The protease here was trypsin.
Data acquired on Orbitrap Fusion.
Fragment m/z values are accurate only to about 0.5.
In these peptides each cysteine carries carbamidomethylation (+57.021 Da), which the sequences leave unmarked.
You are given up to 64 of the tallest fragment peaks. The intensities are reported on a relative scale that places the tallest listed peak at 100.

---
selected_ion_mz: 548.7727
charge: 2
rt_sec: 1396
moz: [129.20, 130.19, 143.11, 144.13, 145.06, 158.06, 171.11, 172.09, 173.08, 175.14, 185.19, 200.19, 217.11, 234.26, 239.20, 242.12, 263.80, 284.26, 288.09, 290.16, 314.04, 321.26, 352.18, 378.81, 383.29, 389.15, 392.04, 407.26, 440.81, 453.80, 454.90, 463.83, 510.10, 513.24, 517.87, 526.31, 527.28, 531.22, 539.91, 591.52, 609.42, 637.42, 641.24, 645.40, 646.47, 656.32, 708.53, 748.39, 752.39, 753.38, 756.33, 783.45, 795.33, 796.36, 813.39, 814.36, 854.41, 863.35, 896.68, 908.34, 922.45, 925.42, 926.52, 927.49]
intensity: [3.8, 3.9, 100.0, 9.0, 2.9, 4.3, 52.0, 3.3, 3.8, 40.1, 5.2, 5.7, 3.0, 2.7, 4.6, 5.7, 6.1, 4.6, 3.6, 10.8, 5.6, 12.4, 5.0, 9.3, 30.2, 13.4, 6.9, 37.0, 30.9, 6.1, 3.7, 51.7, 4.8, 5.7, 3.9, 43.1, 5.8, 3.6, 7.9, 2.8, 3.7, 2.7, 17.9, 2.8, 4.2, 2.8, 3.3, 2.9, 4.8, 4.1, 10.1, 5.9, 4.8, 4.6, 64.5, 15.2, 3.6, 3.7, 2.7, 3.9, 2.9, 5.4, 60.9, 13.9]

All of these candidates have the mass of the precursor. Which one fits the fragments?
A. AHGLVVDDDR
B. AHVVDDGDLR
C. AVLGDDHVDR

Answer: C, AVLGDDHVDR.

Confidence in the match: near certain, 99%
Fragment matches:
175.14	y1
290.16	y2
389.15	y3
526.31	y4
641.24	y5
321.26	y5^2
756.33	y6
378.81	y6^2
813.39	y7
407.26	y7^2
926.52	y8
463.83	y8^2
513.24	y9^2
171.11	b2
284.26	b3
922.45	b9
158.06	y1-NH3
795.33	y7-H2O
908.34	y8-H2O
143.11	a2
527.28	y4 iso1
814.36	y7 iso1
927.49	y8 iso1